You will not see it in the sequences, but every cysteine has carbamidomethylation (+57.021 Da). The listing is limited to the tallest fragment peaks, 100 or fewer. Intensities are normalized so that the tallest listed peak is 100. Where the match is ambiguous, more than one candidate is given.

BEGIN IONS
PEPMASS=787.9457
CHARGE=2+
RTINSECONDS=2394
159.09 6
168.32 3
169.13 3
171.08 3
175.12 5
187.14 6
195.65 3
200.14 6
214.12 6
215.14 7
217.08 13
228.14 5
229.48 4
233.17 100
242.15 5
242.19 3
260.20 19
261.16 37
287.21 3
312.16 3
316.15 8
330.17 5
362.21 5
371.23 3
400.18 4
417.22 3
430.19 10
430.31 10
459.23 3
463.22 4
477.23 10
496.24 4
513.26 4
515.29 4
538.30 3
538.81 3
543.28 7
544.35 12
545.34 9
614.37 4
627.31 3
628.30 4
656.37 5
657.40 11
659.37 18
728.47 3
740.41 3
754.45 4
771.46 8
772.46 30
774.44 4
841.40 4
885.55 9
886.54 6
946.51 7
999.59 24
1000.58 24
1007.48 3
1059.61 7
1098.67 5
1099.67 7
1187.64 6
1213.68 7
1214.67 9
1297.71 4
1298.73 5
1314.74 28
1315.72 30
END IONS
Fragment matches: 260.20 = y(2) +IK | 430.31 = y(4) +GI | 544.35 = y(5) +N | 659.37 = y(6) +D | 772.46 = y(7) +L | 885.55 = y(8) +I | 999.59 = y(9) +N | 1098.67 = y(10) +V | 1213.68 = y(11) +D | 1314.74 = y(12) +T | 261.16 = b(2) +FI | 362.21 = b(3) +T | 477.23 = b(4) +D | 242.19 = y(2)-H2O | 754.45 = y(7)-H2O | 1297.71 = y(12)-NH3 | 459.23 = b(4)-H2O | 233.17 = a(2) | 187.14 = int IT-CO | 200.14 = int NI-CO | 214.12 = int VN | 215.14 = int IT | 217.08 = int TD | 228.14 = int NI | 312.16 = int ITD-H2O | 316.15 = int TDV | 330.17 = int ITD | 430.19 = int TDVN | 1000.58 = y(9) iso1 | 1099.67 = y(10) iso1
Matches: {"FITDVNILDNGIIK": "almost certain, 99%"}
Modifications: none; Precursor error: +3.4 ppm; Share of listed intensity explained: 67%; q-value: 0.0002

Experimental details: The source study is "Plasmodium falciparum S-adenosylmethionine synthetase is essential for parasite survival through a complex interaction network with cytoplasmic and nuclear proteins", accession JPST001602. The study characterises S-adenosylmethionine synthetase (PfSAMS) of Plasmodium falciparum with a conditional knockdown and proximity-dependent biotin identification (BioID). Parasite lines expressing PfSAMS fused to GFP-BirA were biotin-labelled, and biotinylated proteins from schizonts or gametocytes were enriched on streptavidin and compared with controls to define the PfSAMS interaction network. The proteins underwent trypsin digestion. Fragmented by HCD.